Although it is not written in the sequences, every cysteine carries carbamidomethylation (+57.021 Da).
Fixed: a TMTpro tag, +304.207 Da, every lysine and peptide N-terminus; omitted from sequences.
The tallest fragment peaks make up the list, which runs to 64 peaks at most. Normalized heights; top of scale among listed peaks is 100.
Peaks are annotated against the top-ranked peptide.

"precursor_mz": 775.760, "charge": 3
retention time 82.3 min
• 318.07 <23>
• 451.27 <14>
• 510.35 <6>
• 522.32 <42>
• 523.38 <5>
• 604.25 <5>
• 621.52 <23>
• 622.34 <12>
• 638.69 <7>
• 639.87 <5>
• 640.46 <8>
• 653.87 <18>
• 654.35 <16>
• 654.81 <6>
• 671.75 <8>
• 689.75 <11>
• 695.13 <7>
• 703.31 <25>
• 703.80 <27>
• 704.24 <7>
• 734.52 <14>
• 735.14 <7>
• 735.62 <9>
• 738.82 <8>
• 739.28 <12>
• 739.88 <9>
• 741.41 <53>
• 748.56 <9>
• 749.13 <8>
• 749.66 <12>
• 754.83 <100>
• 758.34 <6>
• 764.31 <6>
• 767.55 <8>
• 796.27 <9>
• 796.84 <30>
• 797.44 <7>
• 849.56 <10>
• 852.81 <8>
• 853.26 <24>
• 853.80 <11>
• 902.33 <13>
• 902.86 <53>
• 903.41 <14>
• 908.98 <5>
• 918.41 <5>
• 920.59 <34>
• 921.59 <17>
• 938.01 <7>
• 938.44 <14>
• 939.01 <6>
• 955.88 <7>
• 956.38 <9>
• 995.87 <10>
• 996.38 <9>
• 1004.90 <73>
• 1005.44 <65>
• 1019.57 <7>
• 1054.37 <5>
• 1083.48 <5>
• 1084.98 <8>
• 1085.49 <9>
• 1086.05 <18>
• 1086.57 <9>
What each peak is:
y1 +K	451.27
y2 +A	522.32
y3 +V	621.52
y4 +L	734.52
y5 +D	849.56
y6 +A	920.59
y7 +V	1019.57
y7 2+	510.35
b9 2+	653.87
b10 2+ +V	703.31
b11 2+ +A	738.82
b12 2+ +D	796.84
b13 2+ +L	853.26
b14 2+ +V	902.86
b15 2+ +A	938.01
y15-H2O 2+	908.98
y2 M+1	523.38
y3 M+1	622.34
y6 M+1	921.59
ID: WFGGM[Oxidation]VGNHVADLVAK - near certain
Mods: oxidation on M5
Formula: C94[13C]14H167N23[15N]4O27S
Monoisotopic mass: 2324.2597 Da
Share of listed intensity explained: 34%
Backbone bonds with an ion: 7 of 15
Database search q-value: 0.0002
Species: Streptomyces formicae

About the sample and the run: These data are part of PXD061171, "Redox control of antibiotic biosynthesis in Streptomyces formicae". Organism of origin: Streptomyces formicae. Recorded for this sample: material: whole-cell biomass; medium: SFM agar; time: 5 days growth. The proteins had been digested by trypsin. Spectra from Orbitrap Eclipse, fragmentation method CID. Fragment m/z values are accurate only to about 0.5.